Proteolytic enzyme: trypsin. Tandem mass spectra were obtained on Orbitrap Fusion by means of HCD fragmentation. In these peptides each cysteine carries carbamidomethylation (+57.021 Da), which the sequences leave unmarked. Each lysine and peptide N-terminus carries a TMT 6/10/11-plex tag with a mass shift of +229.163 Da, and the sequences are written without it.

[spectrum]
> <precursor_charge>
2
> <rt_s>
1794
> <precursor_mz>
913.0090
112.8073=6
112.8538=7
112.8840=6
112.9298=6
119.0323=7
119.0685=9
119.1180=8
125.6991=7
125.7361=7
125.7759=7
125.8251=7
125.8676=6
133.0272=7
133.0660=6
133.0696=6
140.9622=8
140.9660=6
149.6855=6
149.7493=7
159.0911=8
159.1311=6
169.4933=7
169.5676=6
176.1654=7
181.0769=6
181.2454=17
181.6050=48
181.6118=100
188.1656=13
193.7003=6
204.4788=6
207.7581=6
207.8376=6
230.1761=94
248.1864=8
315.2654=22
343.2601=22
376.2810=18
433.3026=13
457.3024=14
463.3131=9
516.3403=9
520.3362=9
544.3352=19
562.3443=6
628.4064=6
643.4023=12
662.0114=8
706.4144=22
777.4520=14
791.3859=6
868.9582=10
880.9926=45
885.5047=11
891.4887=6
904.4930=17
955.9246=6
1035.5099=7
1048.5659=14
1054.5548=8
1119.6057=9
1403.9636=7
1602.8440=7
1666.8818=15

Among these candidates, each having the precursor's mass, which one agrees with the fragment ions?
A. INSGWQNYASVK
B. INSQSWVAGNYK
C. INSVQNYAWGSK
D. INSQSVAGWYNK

Chosen: C (INSVQNYAWGSK).

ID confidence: near certain
Peaks accounted for: {"a1": 315.2654, "b1": 343.2601, "y4": 706.4144, "b3": 544.3352, "y1": 376.2810, "parent-NH3(2+)": 904.4930, "b7": 1048.5659, "y5": 777.4520, "b2": 457.3024, "b4": 643.4023, "b6": 885.5047, "b8": 1119.6057, "y3": 520.3362, "y2": 463.3131, "a3": 516.3403, "y7": 1054.5548, "immonium W": 159.0911}